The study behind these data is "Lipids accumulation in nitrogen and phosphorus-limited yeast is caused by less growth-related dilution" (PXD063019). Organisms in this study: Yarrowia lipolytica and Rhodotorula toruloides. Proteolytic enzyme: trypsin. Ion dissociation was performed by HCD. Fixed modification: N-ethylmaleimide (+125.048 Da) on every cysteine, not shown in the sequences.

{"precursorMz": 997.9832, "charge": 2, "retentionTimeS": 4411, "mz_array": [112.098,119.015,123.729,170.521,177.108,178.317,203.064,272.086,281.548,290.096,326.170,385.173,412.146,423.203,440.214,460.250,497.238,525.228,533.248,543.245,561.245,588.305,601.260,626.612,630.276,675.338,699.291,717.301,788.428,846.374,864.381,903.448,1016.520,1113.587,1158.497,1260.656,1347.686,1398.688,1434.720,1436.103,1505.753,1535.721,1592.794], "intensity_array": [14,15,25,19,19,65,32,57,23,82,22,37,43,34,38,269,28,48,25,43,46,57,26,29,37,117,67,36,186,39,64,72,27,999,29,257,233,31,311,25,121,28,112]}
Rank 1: SDSLSASSFPLDLSQPTSR (99%)
Modifications: none; Elemental formula: C84H135N23O33; Monoisotopic mass: 1993.9593 Da; Mass error: -3.7 ppm; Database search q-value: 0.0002; Protein match: BY PROTMAP: gi|647400760|emb|CDR46505.1| RHTO0S12e05248g1_1 [Rhodosporidium toruloides] (FGENESH: predicted gene_14.49, A0A0K3CNR7); Residues: 365-383; Organism: Rhodotorula toruloides; Measured neutral mass: 1993.952 Da; Order not fixed by the main ion series: S1-D2, P16-R19
What each peak is: y4 at 460.250, y5 +Q at 588.305, y6 +S at 675.338, y7 +L at 788.428, y8 +D at 903.448, y9 +L at 1016.520, y10 +P at 1113.587, y11 +F at 1260.656, y12 +S at 1347.686, y13 +S at 1434.720, y14 +A at 1505.753, y15 +S at 1592.794, b2 +SD at 203.064, b3 +S at 290.096, b6 +LSA at 561.245, b15 at 1535.721, b3-18 at 272.086, b4-18 at 385.173, b6-18 at 543.245, b7-18 at 630.276, b8-18 at 717.301, b9-18 at 864.381, int PLD at 326.170